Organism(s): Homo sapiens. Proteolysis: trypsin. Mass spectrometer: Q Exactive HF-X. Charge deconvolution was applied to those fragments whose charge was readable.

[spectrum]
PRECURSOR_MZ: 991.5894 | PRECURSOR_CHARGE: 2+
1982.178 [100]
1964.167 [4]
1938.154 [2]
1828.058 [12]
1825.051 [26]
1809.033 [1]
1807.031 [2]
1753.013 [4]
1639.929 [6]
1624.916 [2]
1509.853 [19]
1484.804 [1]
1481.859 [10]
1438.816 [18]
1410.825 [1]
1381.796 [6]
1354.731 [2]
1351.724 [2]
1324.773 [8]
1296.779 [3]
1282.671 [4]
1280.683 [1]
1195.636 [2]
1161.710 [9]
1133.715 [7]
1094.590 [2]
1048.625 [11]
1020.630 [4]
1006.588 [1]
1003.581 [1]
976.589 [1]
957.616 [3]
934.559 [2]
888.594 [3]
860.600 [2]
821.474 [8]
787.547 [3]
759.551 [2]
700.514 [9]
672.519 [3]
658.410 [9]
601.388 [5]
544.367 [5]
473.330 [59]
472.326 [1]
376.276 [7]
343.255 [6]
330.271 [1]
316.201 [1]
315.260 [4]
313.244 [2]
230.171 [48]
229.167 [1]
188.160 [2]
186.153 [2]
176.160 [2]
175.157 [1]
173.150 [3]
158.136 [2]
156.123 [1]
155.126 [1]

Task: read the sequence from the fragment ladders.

A neutral mass of 1981.164 Da follows from the precursor at m/z 991.5894 with charge 2+.

In the y series, reading runs from the C-terminus and begins at water plus a proton (19.018):
y1 376.276: +357.258 = K(+229.16)
y2 473.330: +97.054 = P
y3 544.367: +71.037 = A
y4 601.388: +57.021 = G
y5 658.410: +57.022 = G
y6 821.474: +163.064 = Y
y7 934.559: +113.085 = L/I
y8 1094.590: +160.031 = C(+57.02)
y9 1195.636: +101.046 = T
y10 1282.671: +87.035 = S
y11 1639.929: +357.258 = K(+229.16)
From the last y ion to the whole peptide (MH+): 342.24 = L/I with the terminal +229.16

Take a proton (1.007) as the start and read the b series from the N-terminus:
b1 343.255: +342.248 = L/I with the terminal +229.16
b2 700.514: +357.259 = K(+229.16)
b3 787.547: +87.033 = S
b4 888.594: +101.047 = T
b5 1048.625: +160.031 = C(+57.02)
b6 1161.710: +113.085 = L/I
b7 1324.773: +163.063 = Y
b8 1381.796: +57.023 = G
b9 1438.816: +57.020 = G
b10 1509.853: +71.037 = A
Gap between the last b ion and the whole peptide (MH+, less water): 454.31 = a gap that may be K(+229.16) + P (this step gives no order)

With a calculated mass of 1981.164 Da, (tmt)-LK(tmt)STC(cam)IYGGAPK(tmt) is the matched peptide. Caveat: nothing in these steps tells L from I.

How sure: firm
Annotation:
- intact tag, 230.171
- a1, 315.260
- b1, 343.255
- y1, 376.276
- y2, 473.330
- y3, 544.367
- y4, 601.388
- y5, 658.410
- a2, 672.519
- b2, 700.514
- a3, 759.551
- b3, 787.547
- y6, 821.474
- a4, 860.600
- b4, 888.594
- y7, 934.559
- a5, 1020.630
- b5, 1048.625
- y8, 1094.590
- a6, 1133.715
- b6, 1161.710
- y9, 1195.636
- y10, 1282.671
- a7, 1296.779
- b7, 1324.773
- b8, 1381.796
- a9, 1410.825
- b9, 1438.816
- a10, 1481.859
- b10, 1509.853
- y11, 1639.929
- parent, 1982.178